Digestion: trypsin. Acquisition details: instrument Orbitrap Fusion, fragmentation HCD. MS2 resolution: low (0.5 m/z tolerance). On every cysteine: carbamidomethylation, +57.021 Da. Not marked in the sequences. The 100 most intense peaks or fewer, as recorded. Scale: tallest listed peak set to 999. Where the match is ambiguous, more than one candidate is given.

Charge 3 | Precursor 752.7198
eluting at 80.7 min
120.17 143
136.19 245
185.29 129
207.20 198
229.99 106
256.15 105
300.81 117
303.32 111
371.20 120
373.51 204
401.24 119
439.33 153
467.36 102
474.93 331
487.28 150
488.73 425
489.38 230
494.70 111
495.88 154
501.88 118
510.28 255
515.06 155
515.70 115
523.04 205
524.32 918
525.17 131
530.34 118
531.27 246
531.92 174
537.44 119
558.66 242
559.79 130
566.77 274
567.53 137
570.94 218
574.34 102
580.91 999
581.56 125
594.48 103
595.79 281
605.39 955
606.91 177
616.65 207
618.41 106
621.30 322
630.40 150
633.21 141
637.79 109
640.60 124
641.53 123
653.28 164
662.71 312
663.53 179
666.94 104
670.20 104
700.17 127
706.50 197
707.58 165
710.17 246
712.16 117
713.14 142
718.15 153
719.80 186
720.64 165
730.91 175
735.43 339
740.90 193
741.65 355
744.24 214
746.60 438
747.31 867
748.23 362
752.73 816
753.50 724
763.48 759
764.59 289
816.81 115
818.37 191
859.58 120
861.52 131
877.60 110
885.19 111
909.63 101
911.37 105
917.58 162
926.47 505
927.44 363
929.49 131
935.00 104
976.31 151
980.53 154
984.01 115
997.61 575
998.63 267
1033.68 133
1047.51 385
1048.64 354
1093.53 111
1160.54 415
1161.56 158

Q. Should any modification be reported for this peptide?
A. Nope.

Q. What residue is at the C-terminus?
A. R, that is, arginine.

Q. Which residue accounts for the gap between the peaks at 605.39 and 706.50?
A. With a residue mass of 101.05, threonine (T) matches the gap of 101.11.

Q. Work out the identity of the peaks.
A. 580.91 -> b11^2+ | 605.39 -> y5 | 524.32 -> b10^2+ | 763.48 -> y7 | 997.61 -> y9 | 926.47 -> y8 | 488.73 -> b9^2+ | 1160.54 -> b11 | 1047.51 -> b10 | 927.44 -> y8 M+1 | 764.59 -> y7 M+1 | 998.63 -> y9 M+1 | 510.28 -> b5-H2O | 136.19 -> immonium Y | 706.50 -> y6 | 1161.56 -> b11 M+1 | 980.53 -> y9-NH3 | 630.40 -> b12^2+ | 120.17 -> immonium F | 861.52 -> b8 | 303.32 -> y5^2+

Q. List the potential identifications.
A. VSGRQDFADALVAYGTPYLGR
Match probability: 99%